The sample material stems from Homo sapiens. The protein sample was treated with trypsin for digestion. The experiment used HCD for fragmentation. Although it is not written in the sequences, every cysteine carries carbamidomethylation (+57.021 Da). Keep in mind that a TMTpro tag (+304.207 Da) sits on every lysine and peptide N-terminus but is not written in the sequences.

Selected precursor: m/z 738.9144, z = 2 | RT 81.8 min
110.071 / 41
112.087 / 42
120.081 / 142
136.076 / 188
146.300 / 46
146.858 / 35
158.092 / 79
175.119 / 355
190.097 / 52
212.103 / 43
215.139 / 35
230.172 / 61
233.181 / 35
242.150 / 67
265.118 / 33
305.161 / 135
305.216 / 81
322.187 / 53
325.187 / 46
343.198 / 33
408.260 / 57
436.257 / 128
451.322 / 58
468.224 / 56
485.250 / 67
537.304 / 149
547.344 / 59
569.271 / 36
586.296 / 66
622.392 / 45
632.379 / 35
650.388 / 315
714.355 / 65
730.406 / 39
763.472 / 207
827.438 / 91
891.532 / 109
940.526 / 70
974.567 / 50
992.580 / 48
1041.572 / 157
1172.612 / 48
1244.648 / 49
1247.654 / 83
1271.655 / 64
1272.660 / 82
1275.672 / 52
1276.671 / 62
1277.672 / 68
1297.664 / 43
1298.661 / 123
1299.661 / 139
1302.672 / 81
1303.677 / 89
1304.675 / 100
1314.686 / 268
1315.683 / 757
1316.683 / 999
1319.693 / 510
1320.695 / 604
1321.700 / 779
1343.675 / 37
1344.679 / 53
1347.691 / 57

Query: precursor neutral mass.
1475.814 Da, from (m/z − 1.00728) × 2.

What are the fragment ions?
112.087: imm. R-NH3
120.081: imm. F
136.076: imm. Y
158.092: y1-NH3
175.119: y1
305.161: y2-NH3
305.216: intact tag
322.187: y2
325.187: int(LQT-H2O)
343.198: int(LQT)
408.260: a1
436.257: b1
468.224: y3-NH3
485.250: y3
537.304: b2
569.271: y4-NH3
586.296: y4
622.392: a3
632.379: b3-H2O
650.388: b3
714.355: y5
730.406: precursor-NH3^2
763.472: b4
827.438: y6
891.532: b5
940.526: y7
974.567: b6-H2O
992.580: b6
1041.572: y8

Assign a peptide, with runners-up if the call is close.
#1 MTILQTYFR | 0.99